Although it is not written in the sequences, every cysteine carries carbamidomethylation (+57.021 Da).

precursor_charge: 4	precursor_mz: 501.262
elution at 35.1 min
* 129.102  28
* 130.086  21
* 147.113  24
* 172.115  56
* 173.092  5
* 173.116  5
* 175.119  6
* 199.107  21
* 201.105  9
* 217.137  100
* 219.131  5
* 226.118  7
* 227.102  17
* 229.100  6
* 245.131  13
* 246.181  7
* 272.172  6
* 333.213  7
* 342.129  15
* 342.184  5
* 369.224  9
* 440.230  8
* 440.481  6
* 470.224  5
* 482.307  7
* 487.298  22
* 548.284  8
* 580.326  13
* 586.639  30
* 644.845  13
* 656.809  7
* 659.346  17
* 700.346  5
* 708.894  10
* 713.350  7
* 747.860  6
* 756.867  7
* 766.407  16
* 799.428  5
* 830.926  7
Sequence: MLPEDKEADSLRGNISVK (near certain, 99%)
Mods: none | Formula: C84H144N24O30S | Matched intensity: 68% | Bonds covered: 10 of 17 | Observed mass: 2001.019 Da
What each peak is: 129.102 y1-H2O, 130.086 y1-NH3, 147.113 y1, 199.107 internal PE-CO, 217.137 a2, 227.102 internal PE, 245.131 b2, 246.181 y2, 333.213 y3, 342.129 internal PED, 342.184 b3, 440.230 y16⁴⁺, 440.481 y16⁴⁺ iso1, 470.224 internal PEDK, 487.298 y9²⁺, 580.326 y11²⁺, 586.639 y16³⁺, 644.845 y12²⁺, 708.894 y13²⁺, 766.407 y14²⁺, 830.926 y15²⁺

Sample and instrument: Sample source (organism): Homo sapiens. Fragmented using HCD.